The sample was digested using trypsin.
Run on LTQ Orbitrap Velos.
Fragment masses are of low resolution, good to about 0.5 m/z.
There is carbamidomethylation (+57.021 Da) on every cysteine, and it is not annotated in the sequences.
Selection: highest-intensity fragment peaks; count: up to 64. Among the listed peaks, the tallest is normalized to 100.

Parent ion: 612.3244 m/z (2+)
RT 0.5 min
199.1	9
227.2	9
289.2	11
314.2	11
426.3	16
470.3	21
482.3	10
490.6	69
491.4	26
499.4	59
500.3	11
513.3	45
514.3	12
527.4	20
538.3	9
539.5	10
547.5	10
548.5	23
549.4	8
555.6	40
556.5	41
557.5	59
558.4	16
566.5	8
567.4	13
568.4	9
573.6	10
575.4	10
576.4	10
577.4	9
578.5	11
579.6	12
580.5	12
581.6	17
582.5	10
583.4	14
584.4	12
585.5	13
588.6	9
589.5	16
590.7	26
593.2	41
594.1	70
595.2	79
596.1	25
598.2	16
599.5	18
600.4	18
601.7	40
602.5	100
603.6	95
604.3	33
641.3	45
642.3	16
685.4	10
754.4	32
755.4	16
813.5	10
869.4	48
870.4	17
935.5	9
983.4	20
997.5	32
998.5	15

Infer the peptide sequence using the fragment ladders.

For precursor m/z 612.3244 and charge 2+: neutral mass 1222.634 Da.

y-ion ladder, read starting at the C-terminus, from H2O plus a proton (19.018):
y2 289.2: +270.2 = a gap that could be N + R
y3 426.3: +137.1 = H
y4 513.3: +87.0 = S
y5 641.3: +128.0 = K/Q
y6 754.4: +113.1 = L/I
y7 869.4: +115.0 = D
y8 997.5: +128.1 = K/Q
Between the last y ion and the whole peptide (MH+): 226.1 = a gap that could be E + P, or L/I + L/I

From the N-terminus, the b series, with one proton (1.007) as its origin:
b2 227.2: +226.2 = a gap that could be E + P, or L/I + L/I
b4 470.3: +243.1 = a gap that could be D + K/Q, or E + N, or G + W, or R + S
b5 583.4: +113.1 = L/I
b? 935.5: +352.1 = an open gap
Remainder from the last b ion to MH+ minus water: 270.1 = a gap that could be N + R

That gives <gap 226.2>(K/Q)DL(K/Q)SH<gap 270.2>; these steps do not settle the rest. I and L are not distinguished.

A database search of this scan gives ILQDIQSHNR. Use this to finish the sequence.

IL accounts for the 226.2 gap (calc. 226.168).
NR accounts for the 270.2 gap (calc. 270.144).
Peptide mass: 1222.642 Da (calculated).

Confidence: 0.99
What each peak is:
y(2) 289.2
y(3) 426.3
y(4) 513.3
y(5) 641.3
y(6) 754.4
y(7) 869.4
y(8) 997.5
y(8) 2+ 499.4
b(2) 227.2
b(4) 470.3
b(5) 583.4
b(8) 935.5
a(2) 199.1
y(4) M+1 514.3
y(5) M+1 642.3
y(6) M+1 755.4
y(7) M+1 870.4
y(8) M+1 998.5